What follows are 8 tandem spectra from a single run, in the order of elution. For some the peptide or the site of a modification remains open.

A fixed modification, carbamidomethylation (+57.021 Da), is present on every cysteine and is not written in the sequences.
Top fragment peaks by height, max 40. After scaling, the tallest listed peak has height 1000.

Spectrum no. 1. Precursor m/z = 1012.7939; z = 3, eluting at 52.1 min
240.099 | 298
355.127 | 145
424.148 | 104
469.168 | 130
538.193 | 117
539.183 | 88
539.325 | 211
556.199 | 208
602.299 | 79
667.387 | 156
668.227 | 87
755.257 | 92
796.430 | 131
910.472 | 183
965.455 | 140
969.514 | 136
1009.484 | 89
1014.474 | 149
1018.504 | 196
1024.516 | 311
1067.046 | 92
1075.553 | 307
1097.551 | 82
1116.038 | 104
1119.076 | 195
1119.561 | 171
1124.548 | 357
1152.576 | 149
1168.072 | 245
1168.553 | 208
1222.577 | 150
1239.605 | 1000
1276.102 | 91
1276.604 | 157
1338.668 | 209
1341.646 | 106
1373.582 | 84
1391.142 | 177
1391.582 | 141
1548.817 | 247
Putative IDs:
- EQDNSESPNGR(+6.02)TS(+79.97)PLVSQNNEQGSTLR(+6.02) | 0.80
- EQDNSESPNGR(+6.02)T(+79.97)SPLVSQNNEQGSTLR(+6.02) | 0.05
Positional isomers that this scan does not fully resolve.
Taxon: Homo sapiens
Assigned peaks (first sequence):
1239.605,y_11
1024.516,y_9
240.099,b_2-H2O
1548.817,y_14
539.325,y_5
1338.668,y_12
556.199,b_5-H2O
1018.504,y_18++
910.472,y_8
667.387,y_6
1222.577,y_11-NH3
1152.576,y_10
355.127,b_3-H2O
969.514,y_18-H3PO4++
796.430,y_7
469.168,b_4-H2O

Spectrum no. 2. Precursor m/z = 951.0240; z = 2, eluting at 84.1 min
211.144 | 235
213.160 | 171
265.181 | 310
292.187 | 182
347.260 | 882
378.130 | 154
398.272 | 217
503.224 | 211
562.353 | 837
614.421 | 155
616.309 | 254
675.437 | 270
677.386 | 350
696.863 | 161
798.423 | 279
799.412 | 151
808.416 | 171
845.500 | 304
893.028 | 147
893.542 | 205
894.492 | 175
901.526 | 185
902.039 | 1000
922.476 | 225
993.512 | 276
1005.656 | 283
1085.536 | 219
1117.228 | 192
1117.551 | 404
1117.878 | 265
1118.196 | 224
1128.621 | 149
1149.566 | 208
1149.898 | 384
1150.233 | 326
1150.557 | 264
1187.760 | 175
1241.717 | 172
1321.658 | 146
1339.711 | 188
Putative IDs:
- IPNYQLS(+79.97)PTK(+4.03)LPSINK(+4.03) | 0.80
Assigned peaks:
902.039,prec-H3PO4++
347.260,internal TK(+4.03)L
562.353,y_5
265.181,y_2
845.500,y_15-H3PO4++
1005.656,y_9
798.423,b_7-H3PO4
675.437,y_6
616.309,b_5
211.144,b_2
503.224,internal PNYQ
1339.711,b_11
1187.760,y_11-H3PO4
894.492,y_15++
1241.717,b_11-H3PO4
1128.621,b_10-H3PO4

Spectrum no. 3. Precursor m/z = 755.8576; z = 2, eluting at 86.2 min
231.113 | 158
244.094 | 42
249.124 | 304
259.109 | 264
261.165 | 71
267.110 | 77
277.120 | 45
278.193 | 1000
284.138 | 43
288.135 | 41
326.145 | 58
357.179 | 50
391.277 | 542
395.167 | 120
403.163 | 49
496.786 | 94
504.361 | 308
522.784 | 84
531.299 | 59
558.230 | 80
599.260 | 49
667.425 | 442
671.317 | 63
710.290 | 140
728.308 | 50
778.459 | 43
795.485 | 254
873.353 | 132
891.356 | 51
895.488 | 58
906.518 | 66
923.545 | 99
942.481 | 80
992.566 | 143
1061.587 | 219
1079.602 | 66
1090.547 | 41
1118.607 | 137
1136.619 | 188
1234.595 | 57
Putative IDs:
- EFGSS(+79.97)QQYLLPR(+6.02) | 0.99
Mods: phosphorylation on S5 and a heavy SILAC label on R12; Formula: C58[13C]6H98N17O23P; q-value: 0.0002; Taxon: Homo sapiens; Order taken from the database: E1-F2, G3-S4, P11-R12
Assigned peaks:
278.193,y_2
391.277,y_3
667.425,y_5
504.361,y_4
249.124,a_2
259.109,b_2-H2O
795.485,y_6
1136.619,y_10-H3PO4
992.566,y_8-H3PO4
923.545,y_7
496.786,y_8-H3PO4++
261.165,y_2-NH3
1079.602,y_9-H3PO4
906.518,y_7-NH3
1234.595,y_10
403.163,b_4-H2O
277.120,b_2
778.459,y_6-NH3
1090.547,y_8

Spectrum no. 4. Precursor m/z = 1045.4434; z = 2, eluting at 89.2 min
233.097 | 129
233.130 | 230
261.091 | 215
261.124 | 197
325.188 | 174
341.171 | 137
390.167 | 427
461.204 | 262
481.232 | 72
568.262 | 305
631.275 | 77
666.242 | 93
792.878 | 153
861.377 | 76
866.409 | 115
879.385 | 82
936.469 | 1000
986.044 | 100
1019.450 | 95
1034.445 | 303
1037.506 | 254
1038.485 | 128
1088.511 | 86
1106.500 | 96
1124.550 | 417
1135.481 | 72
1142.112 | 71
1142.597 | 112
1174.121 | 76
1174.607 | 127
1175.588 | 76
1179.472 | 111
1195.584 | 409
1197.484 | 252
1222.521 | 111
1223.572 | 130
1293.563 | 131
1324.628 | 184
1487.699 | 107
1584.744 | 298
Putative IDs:
- EMFPYEASTPTGISAS(+79.97)CR(+6.02) | 0.95
- EMFPYEASTPTGIS(+79.97)ASCR(+6.02) | 0.05
Positional isomers that this scan does not fully resolve.
Mods: phosphorylation on S16 and a heavy SILAC label on R18; Formula: C79[13C]6H131N22O33PS2; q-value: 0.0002; Taxon: Homo sapiens; Order taken from the database: E1-M2, F3-E6, P10-I13, S14-S16, C17-R18
Assigned peaks (first sequence):
936.469,y_9-H3PO4
390.167,internal PYE
1124.550,y_11-H3PO4
1195.584,y_12-H3PO4
568.262,y_5-H3PO4
1034.445,y_9
1584.744,y_15-H3PO4
461.204,internal PYEA
1037.506,y_10-H3PO4
233.130,internal PY-CO
261.091,b_2
261.124,internal PY
1324.628,y_13-H3PO4
792.878,y_15-H3PO4++
341.171,y_2
1293.563,y_12
233.097,a_2
866.409,y_16-H3PO4++
1222.521,y_11
1487.699,y_14-H3PO4
666.242,y_5
481.232,y_4-H3PO4
1135.481,y_10

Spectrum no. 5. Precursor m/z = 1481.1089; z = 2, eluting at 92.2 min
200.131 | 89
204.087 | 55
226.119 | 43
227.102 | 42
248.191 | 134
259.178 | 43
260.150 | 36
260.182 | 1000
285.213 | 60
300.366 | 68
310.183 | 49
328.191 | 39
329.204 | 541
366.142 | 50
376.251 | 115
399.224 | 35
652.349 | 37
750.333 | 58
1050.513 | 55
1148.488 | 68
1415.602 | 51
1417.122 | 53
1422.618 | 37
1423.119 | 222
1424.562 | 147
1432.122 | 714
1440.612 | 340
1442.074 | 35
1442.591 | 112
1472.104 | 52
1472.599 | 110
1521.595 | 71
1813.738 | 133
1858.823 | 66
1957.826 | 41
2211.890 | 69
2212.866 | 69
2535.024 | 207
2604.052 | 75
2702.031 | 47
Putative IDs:
- R(+6.02)PS(+79.97)PPEPWDEEDGASCSTFFGSEER(+6.02) | 0.90
Mods: a heavy SILAC label on R1, phosphorylation on S3 and a heavy SILAC label on R25; Formula: C110[13C]12H174N33O49PS; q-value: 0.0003; Taxon: Homo sapiens; Order taken from the database: R1-P2, P4-E6, P7-D9, E10-D12, G13-E23, E24-R25
Assigned peaks:
260.182,b_2
1432.122,prec-H3PO4++
329.204,b_3-H3PO4
1440.612,y_13
2535.024,y_22
1813.738,y_16
1472.599,prec-NH3++
2604.052,y_23-H3PO4
1521.595,b_12
2211.890,y_19
1148.488,b_9
750.333,b_6
1050.513,b_9-H3PO4
1472.104,prec-H2O++
310.183,y_2
2702.031,y_23
227.102,internal PE
652.349,b_6-H3PO4
1422.618,y_13-H2O

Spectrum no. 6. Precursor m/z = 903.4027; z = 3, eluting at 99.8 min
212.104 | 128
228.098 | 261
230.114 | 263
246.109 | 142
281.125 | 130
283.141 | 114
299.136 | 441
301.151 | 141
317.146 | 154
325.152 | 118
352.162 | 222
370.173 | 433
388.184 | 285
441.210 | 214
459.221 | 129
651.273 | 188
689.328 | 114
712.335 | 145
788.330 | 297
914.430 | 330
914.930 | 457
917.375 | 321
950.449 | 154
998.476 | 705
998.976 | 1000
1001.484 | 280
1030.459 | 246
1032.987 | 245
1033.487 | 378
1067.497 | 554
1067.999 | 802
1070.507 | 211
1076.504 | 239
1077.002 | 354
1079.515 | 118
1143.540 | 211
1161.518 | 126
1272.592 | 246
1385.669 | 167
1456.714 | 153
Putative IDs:
- SASAAASS(+79.97)PAGGGAEALELLEHCGVCR | 0.99
Mods: phosphorylation on S8; Formula: C106H175N34O43PS2; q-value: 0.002; Taxon: Homo sapiens; Order taken from the database: S1-S3, S7-S8, P9-A10, G11-E15, C23-R27
Assigned peaks:
998.976,y_19++ iso1
998.476,y_19++
914.930,y_17++ iso1
299.136,b_4-H2O
370.173,b_5-H2O
1033.487,y_20-H3PO4++ iso1
1077.002,y_21-H3PO4++ iso1
914.430,y_17++
917.375,y_7
788.330,y_6
388.184,b_5
230.114,internal ASA
228.098,b_3-H2O
1030.459,y_8
1272.592,y_10
1032.987,y_20-H3PO4++
1076.504,y_21-H3PO4++
441.210,b_6-H2O
1143.540,y_9
651.273,y_5
1385.669,y_11
317.146,b_4
1456.714,y_12
712.335,b_9-H3PO4
246.109,b_3
301.151,internal ASAA
459.221,b_6
212.104,internal ASA-H2O
283.141,internal PAGG

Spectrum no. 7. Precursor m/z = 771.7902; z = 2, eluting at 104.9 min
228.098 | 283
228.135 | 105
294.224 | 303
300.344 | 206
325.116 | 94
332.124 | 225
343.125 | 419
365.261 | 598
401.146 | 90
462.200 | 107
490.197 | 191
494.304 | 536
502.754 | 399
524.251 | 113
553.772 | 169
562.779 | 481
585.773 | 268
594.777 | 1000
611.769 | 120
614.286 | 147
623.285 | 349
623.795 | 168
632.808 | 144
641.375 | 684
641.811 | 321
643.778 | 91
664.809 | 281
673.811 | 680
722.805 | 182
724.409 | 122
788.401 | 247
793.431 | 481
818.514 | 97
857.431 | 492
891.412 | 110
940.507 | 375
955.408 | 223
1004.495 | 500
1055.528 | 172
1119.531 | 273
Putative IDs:
- TGS(+79.97)DFS(+79.97)M(+15.99)FEALR(+6.02) | 0.70
- T(+79.97)GSDFS(+79.97)M(+15.99)FEALR(+6.02) | 0.30
Positional isomers that this scan does not fully resolve.
Taxon: Homo sapiens
Assigned peaks (first sequence):
641.375,y_5
365.261,y_3
494.304,y_4
1004.495,y_8-H3PO4
857.431,y_7-H3PO4
343.125,b_4-H3PO4
502.754,y_8-H3PO4++
294.224,y_2
228.098,b_3-H3PO4
1119.531,y_9-H3PO4
955.408,y_7
490.197,b_5-H3PO4
722.805,prec-H3PO4++
724.409,y_6-CH4SO
891.412,y_7-CH4SO

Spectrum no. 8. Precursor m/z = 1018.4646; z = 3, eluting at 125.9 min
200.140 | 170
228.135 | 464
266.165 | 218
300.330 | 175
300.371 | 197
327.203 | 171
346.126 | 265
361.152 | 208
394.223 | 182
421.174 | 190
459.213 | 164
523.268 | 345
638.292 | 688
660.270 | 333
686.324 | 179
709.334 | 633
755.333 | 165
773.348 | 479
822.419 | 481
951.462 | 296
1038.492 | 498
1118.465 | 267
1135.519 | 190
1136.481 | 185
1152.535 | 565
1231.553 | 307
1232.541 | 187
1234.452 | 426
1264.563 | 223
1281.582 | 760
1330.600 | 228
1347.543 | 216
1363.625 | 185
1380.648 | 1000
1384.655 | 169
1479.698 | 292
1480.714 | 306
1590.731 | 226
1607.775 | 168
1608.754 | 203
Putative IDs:
- STSYQELS(+79.97)EELVQVVENSELADEQDK(+4.03) | 0.35
- STS(+79.97)YQELSEELVQVVENSELADEQDK(+4.03) | 0.30
- S(+79.97)TSYQELSEELVQVVENSELADEQDK(+4.03) | 0.20
- ST(+79.97)SYQELSEELVQVVENSELADEQDK(+4.03) | 0.15
Positional isomers that this scan does not fully resolve.
Taxon: Homo sapiens
Assigned peaks (first sequence):
1380.648,y_12
1281.582,y_11
638.292,y_5
709.334,y_6
1152.535,y_10
1038.492,y_9
822.419,y_7
228.135,internal VQ
1234.452,b_10
523.268,y_4
951.462,y_8
1479.698,y_13
1590.731,y_14-NH3
1264.563,y_11-NH3
266.165,y_2
1347.543,b_11
1135.519,y_10-NH3
421.174,b_4-H2O
1136.481,b_10-H3PO4
1363.625,y_12-NH3
394.223,y_3
327.203,internal VQV
200.140,internal VQ-CO
1607.775,y_14

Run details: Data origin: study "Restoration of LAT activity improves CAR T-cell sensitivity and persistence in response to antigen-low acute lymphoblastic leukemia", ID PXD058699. Species: Homo sapiens. Recorded for this sample: strain: Jurkat (CD22BBz CAR clone) co-incubated with NALM6; material: cells; time: 15 min co-incubation; extract: phosphopeptides (TiO2 and Fe-NTA enrichment); fraction: high pH fraction 11. The protease here was trypsin. Fragmentation: HCD; instrument: Q Exactive HF-X.